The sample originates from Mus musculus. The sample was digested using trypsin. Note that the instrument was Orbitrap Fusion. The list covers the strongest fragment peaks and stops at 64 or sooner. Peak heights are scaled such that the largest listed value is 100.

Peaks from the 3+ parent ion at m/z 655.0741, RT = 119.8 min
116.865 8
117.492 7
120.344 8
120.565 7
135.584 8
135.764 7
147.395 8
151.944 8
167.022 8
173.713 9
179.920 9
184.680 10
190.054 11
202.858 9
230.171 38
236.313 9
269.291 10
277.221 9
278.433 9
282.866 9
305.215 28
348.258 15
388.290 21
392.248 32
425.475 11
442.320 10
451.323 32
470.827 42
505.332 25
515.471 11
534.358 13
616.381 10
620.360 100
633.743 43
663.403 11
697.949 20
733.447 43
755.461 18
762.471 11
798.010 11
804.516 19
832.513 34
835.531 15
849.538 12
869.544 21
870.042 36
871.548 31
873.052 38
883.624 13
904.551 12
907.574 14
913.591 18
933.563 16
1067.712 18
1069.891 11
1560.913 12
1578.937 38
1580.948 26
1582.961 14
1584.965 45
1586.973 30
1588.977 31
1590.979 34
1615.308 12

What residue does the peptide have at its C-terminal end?
Lysine, written K.

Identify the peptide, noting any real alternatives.
(tmtpro)-SLDLVTM(ox)K(tmtpro)K(tmtpro), probability 99%

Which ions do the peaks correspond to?
620.360,b3
733.447,b4
633.743,p-CH4SO³⁺
832.513,b5
392.248,b1
451.323,y1
305.215,cleaved tag
505.332,b2
804.516,a5
1067.712,y4-CH4SO
933.563,b6
883.624,y2
442.320,y2²⁺